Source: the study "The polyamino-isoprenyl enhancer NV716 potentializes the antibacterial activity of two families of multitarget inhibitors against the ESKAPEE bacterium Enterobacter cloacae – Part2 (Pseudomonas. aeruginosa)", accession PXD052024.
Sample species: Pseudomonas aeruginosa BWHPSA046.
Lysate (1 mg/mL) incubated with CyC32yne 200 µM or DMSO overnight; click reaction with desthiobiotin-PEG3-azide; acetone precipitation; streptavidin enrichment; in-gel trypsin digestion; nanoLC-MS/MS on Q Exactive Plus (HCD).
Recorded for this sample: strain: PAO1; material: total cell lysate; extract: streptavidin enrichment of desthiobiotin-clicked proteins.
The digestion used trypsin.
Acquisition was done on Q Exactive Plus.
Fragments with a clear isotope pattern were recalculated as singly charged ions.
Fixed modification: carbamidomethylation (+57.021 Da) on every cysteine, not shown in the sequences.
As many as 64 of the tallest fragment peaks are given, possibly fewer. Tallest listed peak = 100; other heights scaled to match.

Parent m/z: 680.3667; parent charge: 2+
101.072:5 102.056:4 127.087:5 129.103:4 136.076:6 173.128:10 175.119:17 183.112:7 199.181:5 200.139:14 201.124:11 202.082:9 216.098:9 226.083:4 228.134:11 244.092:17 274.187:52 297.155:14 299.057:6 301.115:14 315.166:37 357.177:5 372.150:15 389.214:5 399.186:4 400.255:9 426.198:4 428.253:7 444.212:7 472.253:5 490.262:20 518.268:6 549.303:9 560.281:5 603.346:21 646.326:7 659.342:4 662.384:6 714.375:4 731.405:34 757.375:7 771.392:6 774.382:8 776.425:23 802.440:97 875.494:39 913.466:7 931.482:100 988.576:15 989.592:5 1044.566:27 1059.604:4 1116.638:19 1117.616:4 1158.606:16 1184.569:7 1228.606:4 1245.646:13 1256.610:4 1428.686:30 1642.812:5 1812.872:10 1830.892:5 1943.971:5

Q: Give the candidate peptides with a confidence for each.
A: NEGAIVNISSISR
Assignment confidence: high, 99%

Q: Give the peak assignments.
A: 102.056: E immonium, 175.119: y1+, 216.098: a2+, 226.083: b2-H2O+, 244.092: b2+, 297.155: int(NIS-H2O), 301.115: b3+, 315.166: int(NIS), 372.150: b4+, 549.303: y5+, 662.384: y6+, 776.425: y7+, 875.494: y8+, 988.576: y9+, 1059.604: y10+, 1116.638: y11+

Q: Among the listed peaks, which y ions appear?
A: y1, y5, y6, y7, y8, y9, y10 and y11.